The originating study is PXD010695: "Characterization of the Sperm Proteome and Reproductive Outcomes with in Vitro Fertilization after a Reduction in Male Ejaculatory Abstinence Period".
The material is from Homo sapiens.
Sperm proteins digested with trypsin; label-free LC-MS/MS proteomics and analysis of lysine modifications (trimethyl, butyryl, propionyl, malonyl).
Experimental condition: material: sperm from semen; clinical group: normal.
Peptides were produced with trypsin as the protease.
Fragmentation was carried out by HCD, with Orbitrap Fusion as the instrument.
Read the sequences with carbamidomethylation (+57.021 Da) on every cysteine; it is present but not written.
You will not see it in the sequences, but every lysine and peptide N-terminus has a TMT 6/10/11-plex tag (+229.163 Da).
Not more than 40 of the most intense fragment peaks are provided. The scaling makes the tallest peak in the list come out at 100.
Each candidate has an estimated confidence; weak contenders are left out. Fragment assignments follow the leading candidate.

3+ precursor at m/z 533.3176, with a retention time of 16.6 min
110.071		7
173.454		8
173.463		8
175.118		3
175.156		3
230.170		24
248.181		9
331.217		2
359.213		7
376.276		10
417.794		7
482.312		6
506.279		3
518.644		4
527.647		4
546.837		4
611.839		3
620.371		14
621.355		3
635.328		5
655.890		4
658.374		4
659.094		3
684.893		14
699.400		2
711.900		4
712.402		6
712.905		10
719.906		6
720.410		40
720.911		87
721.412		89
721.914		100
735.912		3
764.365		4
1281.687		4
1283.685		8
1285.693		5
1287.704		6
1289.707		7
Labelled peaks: 230.170 intact tag; 331.217 a_1; 359.213 b_1; 376.276 y_1; 417.794 y_3 2+; 482.312 y_4 2+; 506.279 b_2; 527.647 precursor-NH3 3+; 546.837 y_5 2+; 611.839 b_6 2+; 620.371 y_6 2+; 635.328 b_3; 764.365 b_4
Plausible peptides:
1) EFEETKK (good, 90%)
Molecular formula: C64[13C]12H123N12[15N]3O21; Error: -1.4 ppm; Matched intensity: 17%; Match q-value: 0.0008; Measured neutral mass: 1596.931 Da; Order not fixed by the main ion series: T5-K6